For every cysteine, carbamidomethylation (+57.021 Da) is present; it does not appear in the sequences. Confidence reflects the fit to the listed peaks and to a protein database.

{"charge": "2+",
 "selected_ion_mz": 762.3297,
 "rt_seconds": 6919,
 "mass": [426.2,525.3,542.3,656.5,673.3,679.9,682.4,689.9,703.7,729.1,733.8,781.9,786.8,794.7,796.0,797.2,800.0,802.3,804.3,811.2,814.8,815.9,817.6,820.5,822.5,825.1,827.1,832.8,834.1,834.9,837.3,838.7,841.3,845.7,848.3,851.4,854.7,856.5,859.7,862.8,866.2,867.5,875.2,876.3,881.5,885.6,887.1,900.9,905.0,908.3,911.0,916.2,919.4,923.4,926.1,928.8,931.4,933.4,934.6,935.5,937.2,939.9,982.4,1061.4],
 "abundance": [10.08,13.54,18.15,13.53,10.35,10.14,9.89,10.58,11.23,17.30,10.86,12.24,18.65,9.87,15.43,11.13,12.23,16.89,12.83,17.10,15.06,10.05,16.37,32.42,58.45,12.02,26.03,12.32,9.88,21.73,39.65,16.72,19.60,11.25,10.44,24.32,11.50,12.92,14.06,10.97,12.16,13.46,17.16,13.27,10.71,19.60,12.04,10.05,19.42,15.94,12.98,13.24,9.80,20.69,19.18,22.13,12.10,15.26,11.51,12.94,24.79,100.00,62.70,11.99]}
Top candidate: DNAAAVMMEQPEAF 90%
Calculated mass: 1522.6432 Da | Mass error: +1.1 ppm | Share of listed intensity explained: 17% | Backbone bonds with an ion: 5 of 13 | Protein: Probable clathrin heavy chain (chc1, Q10161) | Organism: Schizosaccharomyces pombe | Observed mass: 1522.645 Da | Order taken from the database: D1-V6, P11-F14
Matched peaks:
982.4,y8
851.4,y7
542.3,b6
933.4,b9
525.3,b6-NH3
804.3,b8
1061.4,b10
934.6,b9 iso1
673.3,b7
426.2,b5-NH3

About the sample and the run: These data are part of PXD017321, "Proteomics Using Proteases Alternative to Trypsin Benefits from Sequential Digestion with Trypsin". In terms of species, the sample is from Schizosaccharomyces pombe OY26. Sample details: strain: oy26; material: whole cell lysate; extract: in-gel digest with AspN. Proteins were cut into peptides with Asp-N. Mass spectrometer LTQ Orbitrap Elite, fragmentation CID. The fragment scans are low resolution (about ±0.5 m/z).